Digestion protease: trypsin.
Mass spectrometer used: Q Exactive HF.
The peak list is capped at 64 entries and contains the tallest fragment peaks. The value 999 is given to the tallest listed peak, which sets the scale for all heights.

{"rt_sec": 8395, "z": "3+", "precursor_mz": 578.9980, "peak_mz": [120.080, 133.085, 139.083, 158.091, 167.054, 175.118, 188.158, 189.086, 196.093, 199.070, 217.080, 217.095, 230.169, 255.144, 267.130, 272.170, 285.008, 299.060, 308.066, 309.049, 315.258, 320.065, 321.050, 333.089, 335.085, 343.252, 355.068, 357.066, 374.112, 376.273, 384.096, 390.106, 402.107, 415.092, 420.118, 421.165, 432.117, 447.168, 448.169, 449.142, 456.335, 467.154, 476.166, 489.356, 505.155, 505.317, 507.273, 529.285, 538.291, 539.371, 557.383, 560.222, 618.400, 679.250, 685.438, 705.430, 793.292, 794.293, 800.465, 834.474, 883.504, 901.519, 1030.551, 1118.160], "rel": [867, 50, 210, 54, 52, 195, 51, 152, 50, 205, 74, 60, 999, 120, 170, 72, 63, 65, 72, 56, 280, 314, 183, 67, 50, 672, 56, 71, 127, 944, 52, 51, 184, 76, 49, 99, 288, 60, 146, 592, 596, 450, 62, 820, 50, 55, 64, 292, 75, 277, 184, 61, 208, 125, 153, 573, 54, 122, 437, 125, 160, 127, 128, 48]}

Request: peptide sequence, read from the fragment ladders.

The neutral mass is 1733.972 Da for the 3+ precursor at m/z 578.9980.

y series, C-terminal residue first, counted from water plus a proton (19.018):
y1 376.273: +357.255 = K(+229.16)
y2 489.356: +113.083 = L/I
y3 618.400: +129.044 = E
y4 705.430: +87.030 = S
y5 834.474: +129.044 = E
Gap from the last y ion to MH+: 900.51 = a stretch of undetermined residues

b ladder, starting at 1.007 for a proton, read from the N-terminus:
b1 343.252: +342.245 = L/I with the terminal +229.16
b2 456.335: +113.083 = L/I
b3 557.383: +101.048 = T
b4 685.438: +128.055 = Q
b5 800.465: +115.027 = D
b6 901.519: +101.054 = T
b7 1030.551: +129.032 = E

Sequence matched: [TMT6plex]-LITQDTESELK[TMT6plex] (theoretical mass 1733.982 Da). The mass differences alone cannot distinguish L from I.

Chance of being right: 99%
Fragment matches: int. DT-CO (189.086), int. DT-H2O (199.070), int. DT (217.080), cleaved tag (230.169), a1 (315.258), b1 (343.252), y1 (376.273), int. TESE (447.168), b2 (456.335), y2 (489.356), b3-H2O (539.371), b3 (557.383), y3 (618.400), b4 (685.438), y4 (705.430), b5 (800.465), y5 (834.474), b6-H2O (883.504), b6 (901.519), b7 (1030.551)